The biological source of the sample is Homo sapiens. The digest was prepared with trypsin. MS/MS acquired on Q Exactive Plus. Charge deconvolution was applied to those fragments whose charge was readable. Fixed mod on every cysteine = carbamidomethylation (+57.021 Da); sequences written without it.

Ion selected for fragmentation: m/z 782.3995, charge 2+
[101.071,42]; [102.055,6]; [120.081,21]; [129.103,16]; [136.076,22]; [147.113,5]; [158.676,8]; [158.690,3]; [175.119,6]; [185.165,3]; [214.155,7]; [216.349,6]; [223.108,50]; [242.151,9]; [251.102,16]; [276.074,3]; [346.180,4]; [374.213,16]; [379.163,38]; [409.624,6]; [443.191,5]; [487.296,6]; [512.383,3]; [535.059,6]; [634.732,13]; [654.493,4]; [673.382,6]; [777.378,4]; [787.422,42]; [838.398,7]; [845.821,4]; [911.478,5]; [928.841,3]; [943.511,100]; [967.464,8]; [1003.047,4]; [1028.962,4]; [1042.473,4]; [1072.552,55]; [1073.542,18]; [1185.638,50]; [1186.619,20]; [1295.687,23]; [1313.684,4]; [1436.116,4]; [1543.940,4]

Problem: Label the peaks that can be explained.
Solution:
  175.119 y1 +R
  374.213 y3 +AQ
  487.296 y4 +L
  673.382 y5 +W
  787.422 y6 +N
  943.511 y8 +GV
  1072.552 y9 +E
  1185.638 y10 +L
  1313.684 y11 +Q
  251.102 b2 +SY
  379.163 b3 +Q
  777.378 b7
  1295.687 y11-H2O
  223.108 a2
  214.155 int QL-CO
  242.151 int QL
  101.071 imm Q
  102.055 imm E
  136.076 imm Y

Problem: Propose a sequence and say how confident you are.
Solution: SYQLEGVNWLAQR - 0.99

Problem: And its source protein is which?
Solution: Chromodomain-helicase-DNA-binding protein 1-like (CHD1L, Q86WJ1), residues 48 to 60.

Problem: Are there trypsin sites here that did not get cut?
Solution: None.